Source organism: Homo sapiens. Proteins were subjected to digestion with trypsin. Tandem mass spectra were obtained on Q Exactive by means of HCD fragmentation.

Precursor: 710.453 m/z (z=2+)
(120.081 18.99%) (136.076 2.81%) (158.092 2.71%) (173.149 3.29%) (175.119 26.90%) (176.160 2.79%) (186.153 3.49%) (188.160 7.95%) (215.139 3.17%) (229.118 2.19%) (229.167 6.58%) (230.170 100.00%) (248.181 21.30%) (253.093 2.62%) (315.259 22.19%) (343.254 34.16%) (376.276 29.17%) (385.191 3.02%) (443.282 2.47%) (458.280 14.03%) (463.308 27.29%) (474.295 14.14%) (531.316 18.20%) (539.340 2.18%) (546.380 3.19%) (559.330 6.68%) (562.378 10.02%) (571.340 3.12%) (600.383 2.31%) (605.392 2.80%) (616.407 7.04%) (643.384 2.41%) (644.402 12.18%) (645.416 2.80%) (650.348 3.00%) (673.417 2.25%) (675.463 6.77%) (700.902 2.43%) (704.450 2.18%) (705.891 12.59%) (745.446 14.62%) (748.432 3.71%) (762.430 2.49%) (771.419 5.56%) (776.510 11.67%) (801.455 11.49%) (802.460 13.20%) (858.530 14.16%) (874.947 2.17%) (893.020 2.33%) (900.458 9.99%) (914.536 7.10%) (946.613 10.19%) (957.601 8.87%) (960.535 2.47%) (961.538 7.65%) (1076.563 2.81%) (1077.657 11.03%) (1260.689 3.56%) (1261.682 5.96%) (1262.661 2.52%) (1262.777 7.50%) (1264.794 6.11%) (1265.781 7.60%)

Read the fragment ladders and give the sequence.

Precursor record: m/z 710.453 | charge 2+ | neutral mass 1418.891 Da.

Stepping through the y ions from the C-terminus, beginning from water plus a proton (19.018):
y1 376.276: +357.258 = K(+229.16)
y2 463.308: +87.032 = S
y3 562.378: +99.070 = V
y4 675.463: +113.085 = L/I
y5 776.510: +101.047 = T
y7 946.613: +170.103 = a gap that could be A + V, or G + L/I
y8 1077.657: +131.044 = M
What remains between the final y ion and the whole peptide (MH+)? 342.24 = L/I with the terminal +229.16

Take a proton (1.007) as the start and read the b series from the N-terminus:
b1 343.254: +342.247 = L/I with the terminal +229.16
b2 474.295: +131.041 = M
b3 531.316: +57.021 = G
b4 644.402: +113.086 = L/I
b5 745.446: +101.044 = T
b6 858.530: +113.084 = L/I
b7 957.601: +99.071 = V
Spacing between the final b ion and MH+ minus water: 444.29 = a gap that could be K(+229.16) + S

It matches [TMT6plex]-IMGITLVSK[TMT6plex], which is 1418.894 Da by calculation. Telling L from I takes more than these masses.

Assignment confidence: high
Peak assignments: 376.276 = y1, 463.308 = y2, 562.378 = y3, 675.463 = y4, 776.510 = y5, 946.613 = y7, 1077.657 = y8, 343.254 = b1, 474.295 = b2, 531.316 = b3, 644.402 = b4, 745.446 = b5, 858.530 = b6, 957.601 = b7, 315.259 = a1, 616.407 = a4, 230.170 = tag ion
Further peaks fit a co-eluting peptide: [TMT6plex]-IDTIEIITDR/2 at m/z 709.41, with 175.119 = y1, 458.280 = b2, 559.330 = b3, 801.455 = b5, 914.536 = b6, 960.535 = y8